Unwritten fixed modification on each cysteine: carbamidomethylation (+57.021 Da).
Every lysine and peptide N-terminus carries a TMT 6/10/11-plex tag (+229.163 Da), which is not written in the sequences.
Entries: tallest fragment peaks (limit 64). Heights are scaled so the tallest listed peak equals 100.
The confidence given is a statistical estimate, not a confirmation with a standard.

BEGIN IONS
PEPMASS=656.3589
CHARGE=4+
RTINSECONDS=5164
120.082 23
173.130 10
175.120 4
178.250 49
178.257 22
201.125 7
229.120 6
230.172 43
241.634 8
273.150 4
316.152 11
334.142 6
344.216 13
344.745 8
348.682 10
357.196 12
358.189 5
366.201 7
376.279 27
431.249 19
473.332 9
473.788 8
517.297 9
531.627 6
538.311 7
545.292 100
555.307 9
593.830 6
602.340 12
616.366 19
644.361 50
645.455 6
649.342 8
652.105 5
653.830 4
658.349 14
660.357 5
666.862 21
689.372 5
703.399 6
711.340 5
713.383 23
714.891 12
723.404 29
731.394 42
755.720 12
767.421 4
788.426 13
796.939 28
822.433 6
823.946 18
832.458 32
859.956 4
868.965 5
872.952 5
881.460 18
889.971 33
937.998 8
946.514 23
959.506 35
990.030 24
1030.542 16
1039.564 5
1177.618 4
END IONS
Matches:
* NSNVSLDAFLEQEEERRK (99%)
Theoretical neutral mass: 2621.3815 Da
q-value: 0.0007
Source protein: Serine--tRNA ligase (serS, B8FXX3)
Residues: 22-39
Taxon: Desulfitobacterium hafniense
Order not shown by the fragments: none
Labelled peaks:
mz,ion
120.082,imm F
173.130,internal SL-CO
201.125,internal SL
229.120,internal LD
230.172,intact tag
316.152,internal SLD
334.142,internal DAF
344.216,b1
344.745,y3++
376.279,y1
431.249,b2
473.788,y5++
517.297,a3
531.627,y10+++
538.311,y6++
545.292,b3
555.307,y11+++
593.830,y7-NH3++
602.340,y7++
616.366,a4
644.361,b4
652.105,precursor-NH3++++
658.349,y8-NH3++
660.357,y14+++
666.862,y8++
703.399,a5
713.383,b5-H2O
714.891,y9-NH3++
723.404,y9++
731.394,b5
788.426,y10-NH3++
796.939,y10++
823.946,y11-NH3++
832.458,y11++
881.460,y12-NH3++
889.971,y12++
937.998,y13-NH3++
946.514,y13++
959.506,b7
990.030,y14++
1030.542,b8
1039.564,y15++
1177.618,b9

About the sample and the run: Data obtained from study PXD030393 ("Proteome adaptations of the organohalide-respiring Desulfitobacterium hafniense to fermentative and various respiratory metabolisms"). The sample derives from Desulfitobacterium hafniense DCB-2. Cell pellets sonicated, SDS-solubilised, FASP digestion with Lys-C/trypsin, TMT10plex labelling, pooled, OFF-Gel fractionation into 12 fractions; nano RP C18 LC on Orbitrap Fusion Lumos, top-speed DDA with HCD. Conditions of this sample: strain: DCB-2; material: cells; extract: OFF-Gel peptide fraction; fraction: 03. The proteins underwent trypsin digestion. Data were collected with HCD fragmentation on Orbitrap Fusion Lumos.